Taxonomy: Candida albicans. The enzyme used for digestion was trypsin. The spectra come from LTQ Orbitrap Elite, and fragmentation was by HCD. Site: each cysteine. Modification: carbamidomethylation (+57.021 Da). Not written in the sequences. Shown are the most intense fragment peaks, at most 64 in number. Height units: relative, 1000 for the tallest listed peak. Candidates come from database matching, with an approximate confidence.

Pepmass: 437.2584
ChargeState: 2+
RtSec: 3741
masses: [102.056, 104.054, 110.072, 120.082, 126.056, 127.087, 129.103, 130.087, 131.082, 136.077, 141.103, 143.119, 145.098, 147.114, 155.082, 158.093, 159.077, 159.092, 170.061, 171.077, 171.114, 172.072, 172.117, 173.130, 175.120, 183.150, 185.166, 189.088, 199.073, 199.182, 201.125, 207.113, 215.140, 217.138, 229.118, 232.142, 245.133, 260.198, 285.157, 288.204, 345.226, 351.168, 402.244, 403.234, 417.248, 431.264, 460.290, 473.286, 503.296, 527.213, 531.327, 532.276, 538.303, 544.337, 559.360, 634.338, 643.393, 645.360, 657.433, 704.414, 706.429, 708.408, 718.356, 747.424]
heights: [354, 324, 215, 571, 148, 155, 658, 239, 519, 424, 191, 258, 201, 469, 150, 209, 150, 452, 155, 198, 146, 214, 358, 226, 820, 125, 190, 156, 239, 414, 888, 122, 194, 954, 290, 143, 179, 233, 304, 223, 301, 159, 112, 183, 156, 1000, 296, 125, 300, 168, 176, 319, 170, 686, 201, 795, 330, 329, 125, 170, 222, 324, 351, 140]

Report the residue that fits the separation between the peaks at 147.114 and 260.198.
The gap equals 113.084 and corresponds to leucine or isoleucine (L/I), which has a residue mass of 113.084.

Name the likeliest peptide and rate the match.
- ESLIGNLK	high

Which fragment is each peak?
a1 = 102.056; y1-H2O = 129.103; y1-NH3 = 130.087; y1 = 147.114; a2 = 189.088; b2-H2O = 199.073; y2 = 260.198; y4 = 431.264; y6 = 657.433

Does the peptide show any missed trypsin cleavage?
Zero missed sites.